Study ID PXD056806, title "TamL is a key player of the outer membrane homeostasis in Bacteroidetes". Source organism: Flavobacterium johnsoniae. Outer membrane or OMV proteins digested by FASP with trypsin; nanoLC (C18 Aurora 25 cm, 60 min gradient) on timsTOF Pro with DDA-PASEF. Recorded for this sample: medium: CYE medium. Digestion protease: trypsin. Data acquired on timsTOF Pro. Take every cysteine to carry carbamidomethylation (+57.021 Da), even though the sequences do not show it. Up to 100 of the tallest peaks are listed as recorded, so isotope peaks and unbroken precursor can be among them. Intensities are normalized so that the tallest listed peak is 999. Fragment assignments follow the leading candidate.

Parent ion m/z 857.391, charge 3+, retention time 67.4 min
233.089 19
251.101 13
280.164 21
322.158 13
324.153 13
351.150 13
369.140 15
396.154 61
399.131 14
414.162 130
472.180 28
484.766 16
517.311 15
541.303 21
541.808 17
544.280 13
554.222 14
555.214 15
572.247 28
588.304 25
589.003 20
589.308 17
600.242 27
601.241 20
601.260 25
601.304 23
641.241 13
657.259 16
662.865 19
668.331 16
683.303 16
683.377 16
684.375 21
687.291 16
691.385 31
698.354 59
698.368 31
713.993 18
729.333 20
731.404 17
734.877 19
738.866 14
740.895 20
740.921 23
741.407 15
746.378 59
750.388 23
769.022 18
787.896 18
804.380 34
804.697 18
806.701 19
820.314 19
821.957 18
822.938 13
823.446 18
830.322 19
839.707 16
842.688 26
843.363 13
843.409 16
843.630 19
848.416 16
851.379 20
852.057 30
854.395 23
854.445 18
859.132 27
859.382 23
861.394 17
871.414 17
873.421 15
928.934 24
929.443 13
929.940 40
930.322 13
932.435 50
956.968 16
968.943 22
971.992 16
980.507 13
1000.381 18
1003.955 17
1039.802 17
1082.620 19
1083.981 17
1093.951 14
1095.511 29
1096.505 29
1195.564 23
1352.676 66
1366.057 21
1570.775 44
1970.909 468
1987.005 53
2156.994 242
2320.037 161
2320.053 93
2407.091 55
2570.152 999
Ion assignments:
- y11, 1352.68
- y13 +AF, 1570.78
- y15++ +GN, 871.41
- y16++ +D, 928.93
- y17 +N, 1970.91
- y18 +W, 2156.99
- y19 +Y, 2320.05
- y20 +S, 2407.09
- b2 +YS, 251.10
- b3 +Y, 414.16
- b4 +W, 600.24
- b8, 1000.38
- y11-NH3++, 668.33
- b2-H2O, 233.09
- b3-H2O, 396.15
- a4, 572.25
- p-H2O+++, 851.38
- p, 2570.15
- b4 13C, 601.24
- y16++ 13C, 929.44
Peptide: YSYWNDGNAFYDDEKNLQSIK (probable, 90%)
Modifications: none
Molecular formula: C116H160N28O39
Monoisotopic mass: 2569.1397 Da
Share of listed intensity explained: 56%
Protein's organism: Flavobacterium johnsoniae